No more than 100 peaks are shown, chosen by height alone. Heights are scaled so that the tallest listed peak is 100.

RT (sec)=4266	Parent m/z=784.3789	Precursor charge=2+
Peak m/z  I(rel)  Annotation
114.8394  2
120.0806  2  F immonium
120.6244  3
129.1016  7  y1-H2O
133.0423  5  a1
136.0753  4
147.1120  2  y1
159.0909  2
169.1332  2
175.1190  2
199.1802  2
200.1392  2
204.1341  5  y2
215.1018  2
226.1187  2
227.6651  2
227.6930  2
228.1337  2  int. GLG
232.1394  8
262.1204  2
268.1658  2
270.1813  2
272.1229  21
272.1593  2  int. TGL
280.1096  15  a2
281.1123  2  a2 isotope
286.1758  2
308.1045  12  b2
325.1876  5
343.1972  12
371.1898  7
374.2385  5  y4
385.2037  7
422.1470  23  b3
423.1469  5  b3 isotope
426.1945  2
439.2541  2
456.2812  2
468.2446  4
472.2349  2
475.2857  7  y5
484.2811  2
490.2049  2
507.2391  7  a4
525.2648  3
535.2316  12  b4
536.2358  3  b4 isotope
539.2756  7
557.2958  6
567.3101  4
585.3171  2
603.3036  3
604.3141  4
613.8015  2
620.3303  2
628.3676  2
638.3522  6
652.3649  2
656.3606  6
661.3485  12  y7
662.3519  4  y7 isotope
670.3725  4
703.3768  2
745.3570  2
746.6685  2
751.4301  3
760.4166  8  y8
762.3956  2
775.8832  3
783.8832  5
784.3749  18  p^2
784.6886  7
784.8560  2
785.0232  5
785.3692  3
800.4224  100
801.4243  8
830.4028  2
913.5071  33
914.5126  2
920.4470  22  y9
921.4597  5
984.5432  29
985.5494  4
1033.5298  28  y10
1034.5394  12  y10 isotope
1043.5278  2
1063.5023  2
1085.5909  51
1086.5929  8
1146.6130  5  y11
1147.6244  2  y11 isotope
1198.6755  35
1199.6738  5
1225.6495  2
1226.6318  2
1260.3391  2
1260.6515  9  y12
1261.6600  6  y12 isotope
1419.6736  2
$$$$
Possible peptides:
1) C[+57.0215]FNILC[+57.0215]VGETGLGK | tentative, 50%
2) C[+57.0215]FNILC[+57.0215]VGETGIGK | tentative, 50%

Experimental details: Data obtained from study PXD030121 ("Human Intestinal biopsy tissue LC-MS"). The sample is from Homo sapiens. Digested with trypsin. Setup: Orbitrap Exploris 480, HCD.